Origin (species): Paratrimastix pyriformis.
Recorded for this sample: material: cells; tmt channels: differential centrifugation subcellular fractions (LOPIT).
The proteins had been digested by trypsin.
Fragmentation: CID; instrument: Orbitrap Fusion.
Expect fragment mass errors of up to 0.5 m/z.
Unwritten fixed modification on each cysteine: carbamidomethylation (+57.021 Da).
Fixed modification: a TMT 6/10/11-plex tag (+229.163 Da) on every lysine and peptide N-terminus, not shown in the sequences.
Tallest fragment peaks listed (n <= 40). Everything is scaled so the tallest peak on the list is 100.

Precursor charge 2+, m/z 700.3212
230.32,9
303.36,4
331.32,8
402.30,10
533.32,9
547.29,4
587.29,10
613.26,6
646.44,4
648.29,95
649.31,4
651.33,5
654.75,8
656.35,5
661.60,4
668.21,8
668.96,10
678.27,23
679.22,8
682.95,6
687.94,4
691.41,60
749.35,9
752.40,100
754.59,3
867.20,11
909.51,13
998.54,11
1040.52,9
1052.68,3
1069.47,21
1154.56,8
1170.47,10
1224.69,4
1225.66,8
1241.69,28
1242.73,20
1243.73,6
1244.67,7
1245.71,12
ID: TAMDTCMNAR
Certainty: firm, 99%
PTMs: only the fixed ones
Intensity explained: 64%
Cleavages seen: 9 of 9
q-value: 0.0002
Species: Paratrimastix pyriformis
Stretches of unproven order: none
Matched peaks: {"y5": 651.33, "y6": 752.40, "y8": 998.54, "y9": 1069.47, "b1": 331.32, "b2": 402.30, "b3": 533.32, "b4": 648.29, "b5": 749.35, "b6": 909.51, "b7": 1040.52, "b8": 1154.56, "b9": 1225.66, "a1": 303.36, "prec-H2O^2+": 691.41, "b4 M+1": 649.31}